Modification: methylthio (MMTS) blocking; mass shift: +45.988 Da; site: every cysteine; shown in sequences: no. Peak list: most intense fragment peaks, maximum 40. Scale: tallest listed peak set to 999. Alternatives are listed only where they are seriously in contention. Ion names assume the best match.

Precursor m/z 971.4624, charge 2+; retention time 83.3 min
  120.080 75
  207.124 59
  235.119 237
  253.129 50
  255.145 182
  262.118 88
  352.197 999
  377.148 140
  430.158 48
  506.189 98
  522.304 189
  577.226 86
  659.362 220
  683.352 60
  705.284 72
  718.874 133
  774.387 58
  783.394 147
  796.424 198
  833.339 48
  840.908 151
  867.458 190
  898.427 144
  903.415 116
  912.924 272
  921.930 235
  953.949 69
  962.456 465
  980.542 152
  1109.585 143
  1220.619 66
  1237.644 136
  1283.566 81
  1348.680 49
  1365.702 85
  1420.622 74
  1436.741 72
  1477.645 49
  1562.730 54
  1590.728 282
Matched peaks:
255.15 → y(2) +HV
352.20 → y(3) +P
522.30 → y(5) +GL
659.36 → y(6) +H
796.42 → y(7) +H
867.46 → y(8) +A
980.54 → y(9) +L
1109.59 → y(10) +Q[Deamidated]
1237.64 → y(11) +Q
1365.70 → y(12) +Q
683.35 → y(12)++
1436.74 → y(13) +A
718.87 → y(13)++
783.39 → y(14)++ +E
840.91 → y(15)++ +D
262.12 → b(2) +FN
377.15 → b(3) +D
506.19 → b(4) +E
577.23 → b(5) +A
705.28 → b(6) +Q
833.34 → b(7) +Q
1283.57 → b(11)
1420.62 → b(12) +H
1477.65 → b(13) +G
1590.73 → b(14) +L
912.92 → b(16)++ +PH
1220.62 → y(11)-NH3
1348.68 → y(12)-NH3
774.39 → y(14)-H2O++
1562.73 → a(14)
962.46 → precursor-H2O++
207.12 → int(PH-CO)
235.12 → int(PH)
430.16 → int(NDEA)
120.08 → immonium F
Putative peptide: FNDEAQQQ[Deamidated]LAHHGLPHV
Probability correct: 99%
Mods: deamidation on Q8
Monoisotopic mass: 1940.9129 Da
Explained intensity: 90%
Backbone bonds with an ion: 15 of 16
Protein's organism: Heligmosomoides polygyrus
Order not shown by the fragments: F1-N2

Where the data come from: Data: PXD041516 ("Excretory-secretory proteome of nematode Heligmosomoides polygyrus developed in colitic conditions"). The sample is from Heligmosomoides polygyrus bakeri. Recorded for this sample: material: excretory-secretory products; time: L4 stage (6 days post infection). Digested with trypsin. Acquisition instrument: LTQ Orbitrap Elite.